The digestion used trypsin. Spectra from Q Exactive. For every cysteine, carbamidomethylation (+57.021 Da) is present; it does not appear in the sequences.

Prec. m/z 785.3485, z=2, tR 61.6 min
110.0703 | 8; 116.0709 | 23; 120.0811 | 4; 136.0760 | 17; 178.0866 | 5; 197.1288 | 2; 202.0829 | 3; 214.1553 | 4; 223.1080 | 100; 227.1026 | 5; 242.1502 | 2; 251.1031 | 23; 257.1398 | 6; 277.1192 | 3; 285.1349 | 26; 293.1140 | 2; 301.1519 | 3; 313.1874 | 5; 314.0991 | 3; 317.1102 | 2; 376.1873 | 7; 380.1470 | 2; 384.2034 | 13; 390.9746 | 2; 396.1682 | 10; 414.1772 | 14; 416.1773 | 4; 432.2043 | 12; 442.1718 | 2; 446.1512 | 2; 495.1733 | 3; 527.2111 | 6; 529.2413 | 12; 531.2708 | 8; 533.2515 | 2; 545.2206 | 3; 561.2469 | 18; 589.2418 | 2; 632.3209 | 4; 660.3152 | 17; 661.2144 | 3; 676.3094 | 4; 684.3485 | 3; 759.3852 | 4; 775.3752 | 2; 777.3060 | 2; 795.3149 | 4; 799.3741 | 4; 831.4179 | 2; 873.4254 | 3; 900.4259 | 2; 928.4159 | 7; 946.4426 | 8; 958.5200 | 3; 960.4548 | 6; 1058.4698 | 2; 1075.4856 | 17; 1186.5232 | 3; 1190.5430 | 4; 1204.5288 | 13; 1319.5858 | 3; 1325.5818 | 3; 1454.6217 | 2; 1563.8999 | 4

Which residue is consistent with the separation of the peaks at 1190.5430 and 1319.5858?
Difference 129.0428, in line with glutamate (E) (residue mass 129.0426).

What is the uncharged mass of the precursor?
First m/z − 1.00728, then × 2: 1568.682 Da.

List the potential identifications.
SYEDSNVVFHFEP [99%]

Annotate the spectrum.
223.1080 = a2 | 285.1349 = internal FH | 116.0709 = y1 | 251.1031 = b2 | 561.2469 = internal FHFE | 136.0760 = immonium Y | 414.1772 = internal HFE | 384.2034 = internal VFH | 432.2043 = internal FHF | 529.2413 = y4 | 396.1682 = internal HFE-H2O | 531.2708 = internal VFHF | 110.0703 = immonium H | 257.1398 = internal FH-CO | 227.1026 = y2-H2O | 313.1874 = internal NVV | 795.3149 = b7 | 416.1773 = internal DSNV | 120.0811 = immonium F | 1190.5430 = y10 | 676.3094 = y5 | 495.1733 = b4 | 277.1192 = internal FE | 202.0829 = internal SN | 1325.5818 = b11 | 301.1519 = internal SNV | 1319.5858 = y11 | 293.1140 = internal YE | 446.1512 = internal EDSN | 775.3752 = y6 | 777.3060 = b7-H2O | 317.1102 = internal DSN | 1454.6217 = b12 | 380.1470 = b3

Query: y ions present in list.
y1, y4, y5, y6, y10 and y11.

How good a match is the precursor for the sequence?
m/z calculated: 785.3464. Resulting error: +2.6 ppm.

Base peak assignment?
The ion a2 gives the peak at m/z 223.1080; it corresponds to the first 2 residues (SY), charge 1+, minus CO.